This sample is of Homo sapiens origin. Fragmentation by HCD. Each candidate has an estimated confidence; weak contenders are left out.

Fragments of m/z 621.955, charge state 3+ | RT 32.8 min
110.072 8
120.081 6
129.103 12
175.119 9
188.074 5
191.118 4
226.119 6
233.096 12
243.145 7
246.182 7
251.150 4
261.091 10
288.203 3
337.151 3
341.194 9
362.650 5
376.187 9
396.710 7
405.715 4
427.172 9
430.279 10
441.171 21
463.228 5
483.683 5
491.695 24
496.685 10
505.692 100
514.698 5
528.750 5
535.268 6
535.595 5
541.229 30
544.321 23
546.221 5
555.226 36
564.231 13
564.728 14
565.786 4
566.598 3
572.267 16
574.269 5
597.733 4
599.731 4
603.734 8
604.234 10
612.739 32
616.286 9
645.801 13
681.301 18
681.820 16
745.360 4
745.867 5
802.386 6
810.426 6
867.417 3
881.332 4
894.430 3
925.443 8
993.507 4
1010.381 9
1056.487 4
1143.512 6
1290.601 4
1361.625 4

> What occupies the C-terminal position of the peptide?
That is arginine (R).

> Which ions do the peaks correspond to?
175.119,y1 +R
288.203,y2 +L
430.279,y4 +AA
544.321,y5 +N
341.194,y6(2+) +H
810.426,y7 +E
405.715,y7(2+)
925.443,y8 +D
463.228,y8(2+)
1056.487,y9 +M
528.750,y9(2+)
1143.512,y10 +S
572.267,y10(2+)
1290.601,y11 +F
645.801,y11(2+)
1361.625,y12 +A
745.360,y13(2+) +K
802.386,y14(2+) +N
261.091,b2 +ME
574.269,b5 +NKA
396.710,y7-18(2+)
233.096,a2
616.286,parent-17(3+)
110.072,H immonium
120.081,F immonium
745.867,y13(2+) iso1

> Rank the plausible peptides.
- MENKAFSMDEHNAALR, high

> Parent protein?
G-protein coupled receptor family C group 5 member B (GPRC5B, Q9NZH0), residues 331 to 346.

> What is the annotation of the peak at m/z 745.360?
m/z 745.360 is y13(2+): the last 13 residues (KAFSMDEHNAALR), charge 2+.

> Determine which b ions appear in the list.
b2 and b5.